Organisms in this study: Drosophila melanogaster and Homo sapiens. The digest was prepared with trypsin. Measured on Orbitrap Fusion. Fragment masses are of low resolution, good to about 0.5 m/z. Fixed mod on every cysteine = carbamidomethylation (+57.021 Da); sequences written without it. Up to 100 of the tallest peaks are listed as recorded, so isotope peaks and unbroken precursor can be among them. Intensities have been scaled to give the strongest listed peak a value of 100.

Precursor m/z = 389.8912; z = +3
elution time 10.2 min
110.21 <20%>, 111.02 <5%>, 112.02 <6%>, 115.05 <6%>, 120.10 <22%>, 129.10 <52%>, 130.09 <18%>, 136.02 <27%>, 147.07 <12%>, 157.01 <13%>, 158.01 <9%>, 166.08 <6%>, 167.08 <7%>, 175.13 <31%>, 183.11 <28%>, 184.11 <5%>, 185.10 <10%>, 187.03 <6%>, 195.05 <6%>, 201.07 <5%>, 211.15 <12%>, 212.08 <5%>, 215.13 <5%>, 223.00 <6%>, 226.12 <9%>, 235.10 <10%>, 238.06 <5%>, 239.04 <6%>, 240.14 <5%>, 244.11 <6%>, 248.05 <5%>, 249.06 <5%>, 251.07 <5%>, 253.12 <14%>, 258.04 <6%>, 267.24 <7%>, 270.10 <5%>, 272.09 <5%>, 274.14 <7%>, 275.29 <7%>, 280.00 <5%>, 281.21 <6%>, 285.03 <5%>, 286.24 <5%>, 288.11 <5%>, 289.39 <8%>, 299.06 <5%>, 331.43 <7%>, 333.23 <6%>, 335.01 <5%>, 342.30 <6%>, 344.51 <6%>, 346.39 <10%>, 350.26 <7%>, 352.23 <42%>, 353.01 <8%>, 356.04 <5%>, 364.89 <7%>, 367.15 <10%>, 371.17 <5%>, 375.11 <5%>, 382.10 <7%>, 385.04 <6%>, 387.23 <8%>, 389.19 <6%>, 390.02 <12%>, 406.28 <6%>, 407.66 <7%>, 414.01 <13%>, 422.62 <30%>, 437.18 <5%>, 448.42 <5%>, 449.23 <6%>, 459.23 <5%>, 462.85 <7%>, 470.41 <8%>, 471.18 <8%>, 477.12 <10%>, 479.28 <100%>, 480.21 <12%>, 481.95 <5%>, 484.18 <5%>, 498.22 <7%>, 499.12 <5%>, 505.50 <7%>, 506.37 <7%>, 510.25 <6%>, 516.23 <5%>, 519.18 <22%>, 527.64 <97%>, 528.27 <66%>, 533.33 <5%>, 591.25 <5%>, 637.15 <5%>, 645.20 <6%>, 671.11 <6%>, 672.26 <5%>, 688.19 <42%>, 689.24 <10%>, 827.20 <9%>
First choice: IPIRPNSTNR (confident, 99%)
Error: -0.2 ppm | Cleavages seen: 7 of 9 | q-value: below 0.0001 | From protein: Integrator complex subunit 2 (IntS2, Q9VX31) | Organism: Drosophila melanogaster | Residues the ladder does not order: S7-N9
Interpreted peaks: y1-18 at 157.01, y1 at 175.13, a2 at 183.11, b2 at 211.15, y9(3+) at 352.23, y7(2+) at 422.62, y8-18(2+) at 470.41, y4 at 477.12, y8(2+) at 479.28, y9(2+) at 527.64, y5 at 591.25, y6 at 688.19, y6 13C at 689.24